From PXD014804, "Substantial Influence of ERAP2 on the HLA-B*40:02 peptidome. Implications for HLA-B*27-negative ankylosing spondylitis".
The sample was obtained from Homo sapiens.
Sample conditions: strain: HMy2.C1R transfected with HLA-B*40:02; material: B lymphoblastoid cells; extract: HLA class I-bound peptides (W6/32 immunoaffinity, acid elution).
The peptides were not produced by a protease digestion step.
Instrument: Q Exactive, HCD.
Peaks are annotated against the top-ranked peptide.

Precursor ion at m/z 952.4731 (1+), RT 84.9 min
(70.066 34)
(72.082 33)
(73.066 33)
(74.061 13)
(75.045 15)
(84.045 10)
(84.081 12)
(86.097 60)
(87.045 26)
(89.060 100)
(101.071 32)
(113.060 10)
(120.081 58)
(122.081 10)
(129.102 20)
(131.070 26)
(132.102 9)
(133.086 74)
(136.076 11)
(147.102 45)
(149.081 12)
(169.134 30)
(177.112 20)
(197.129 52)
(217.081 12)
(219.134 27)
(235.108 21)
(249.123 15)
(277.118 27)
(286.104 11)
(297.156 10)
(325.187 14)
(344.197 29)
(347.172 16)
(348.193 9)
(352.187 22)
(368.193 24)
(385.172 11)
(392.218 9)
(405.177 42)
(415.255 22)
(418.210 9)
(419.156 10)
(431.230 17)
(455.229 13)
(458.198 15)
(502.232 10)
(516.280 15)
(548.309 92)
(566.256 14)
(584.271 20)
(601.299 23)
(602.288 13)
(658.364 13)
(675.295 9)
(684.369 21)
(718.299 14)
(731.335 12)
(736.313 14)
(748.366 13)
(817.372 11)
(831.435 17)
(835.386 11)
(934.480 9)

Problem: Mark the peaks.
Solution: 70.066 -> immonium P, 72.082 -> immonium V, 84.045 -> immonium E-18, 101.071 -> immonium Q, 120.081 -> immonium F, 249.123 -> a2, 277.118 -> b2, 325.187 -> int. QPV, 344.197 -> int. PVF, 352.187 -> y3, 405.177 -> b3, 431.230 -> int. PVFS, 502.232 -> b4, 548.309 -> y5, 584.271 -> b5-17, 601.299 -> b5, 731.335 -> b6-17, 748.366 -> b6

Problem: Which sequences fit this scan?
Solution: FEQPVFSV (0.90)

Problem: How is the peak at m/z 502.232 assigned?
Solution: m/z 502.232 is due to b4, that is, the first 4 residues (FEQP), charge 1+.

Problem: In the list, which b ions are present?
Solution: b2, b3, b4, b5 and b6.